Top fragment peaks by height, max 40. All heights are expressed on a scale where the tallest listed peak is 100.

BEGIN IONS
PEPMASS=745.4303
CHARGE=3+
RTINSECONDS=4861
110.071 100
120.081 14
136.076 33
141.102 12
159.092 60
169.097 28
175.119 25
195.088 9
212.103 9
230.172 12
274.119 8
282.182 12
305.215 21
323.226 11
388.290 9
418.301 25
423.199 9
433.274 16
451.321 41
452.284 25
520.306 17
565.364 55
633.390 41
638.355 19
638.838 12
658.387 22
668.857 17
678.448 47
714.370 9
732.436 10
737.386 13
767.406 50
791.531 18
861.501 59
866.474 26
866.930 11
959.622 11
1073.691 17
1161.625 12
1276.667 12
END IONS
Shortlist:
- (tmtpro)-QSLIDWNNPAIINK(tmtpro): firm
Modifications: a TMTpro tag on the N-terminus and a TMTpro tag on K14; Formula: C89[13C]14H166N22[15N]4O28; Calculated monoisotopic mass: 2233.2716 Da; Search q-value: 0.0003; Neutral mass: 2233.269 Da
Matched peaks:
imm(W)	159.092
PAI internal	282.182
whole tag	305.215
b1	433.274
y1	451.321
b2	520.306
y2	565.364
b3	633.390
y3	678.448
y4	791.531
b5	861.501
y6	959.622
b7	1161.625

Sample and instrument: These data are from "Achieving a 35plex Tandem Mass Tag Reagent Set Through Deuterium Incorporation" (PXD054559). Organism: Homo sapiens. Conditions of this sample: material: cells. Cleaved with trypsin. The data were collected using HCD fragmentation.